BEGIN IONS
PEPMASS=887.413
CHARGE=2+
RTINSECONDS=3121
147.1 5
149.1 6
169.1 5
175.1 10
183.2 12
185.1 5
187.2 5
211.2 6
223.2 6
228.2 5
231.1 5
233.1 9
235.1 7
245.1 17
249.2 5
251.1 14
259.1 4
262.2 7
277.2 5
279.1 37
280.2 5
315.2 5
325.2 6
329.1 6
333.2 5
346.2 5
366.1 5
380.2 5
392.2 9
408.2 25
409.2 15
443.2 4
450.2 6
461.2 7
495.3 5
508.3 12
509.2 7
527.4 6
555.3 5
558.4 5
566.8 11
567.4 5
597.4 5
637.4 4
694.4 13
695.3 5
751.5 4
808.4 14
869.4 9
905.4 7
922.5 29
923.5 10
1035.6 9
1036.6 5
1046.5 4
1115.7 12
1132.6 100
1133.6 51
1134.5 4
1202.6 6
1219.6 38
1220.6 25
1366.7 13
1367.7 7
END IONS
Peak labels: 175.1 is y1 | 262.2 is y2 | 409.2 is y3 | 508.3 is y4 | 637.4 is y5 | 694.4 is y6 | 808.4 is y7 | 922.5 is y8 | 1035.6 is y9 | 1132.6 is y10 | 566.8 is y10(2+) | 1219.6 is y11 | 1366.7 is y12 | 279.1 is b2 | 408.2 is b3 | 555.3 is b4 | 245.1 is y2-NH3 | 392.2 is y3-NH3 | 905.4 is y8-NH3 | 1115.7 is y10-NH3 | 1202.6 is y11-NH3 | 251.1 is a2 | 380.2 is a3 | 527.4 is a4 | 695.3 is y6 isotope | 923.5 is y8 isotope | 1036.6 is y9 isotope | 1133.6 is y10 isotope | 1220.6 is y11 isotope | 1367.7 is y12 isotope
Best candidate: YDEFSPINNGEVFSR
Confidence: 0.99
Modifications: none; Elemental formula: C79H112N20O27; Cleavages seen: 13 of 14; Neutral mass: 1772.811 Da; Residues whose order the peaks leave open: Y1-D2

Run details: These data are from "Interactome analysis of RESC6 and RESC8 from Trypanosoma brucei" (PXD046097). The sample material stems from Trypanosoma brucei. Protein cleavage by trypsin. Instrument used: Orbitrap Fusion Lumos. Fragmentation used: HCD. Fragment masses are of low resolution, good to about 0.5 m/z.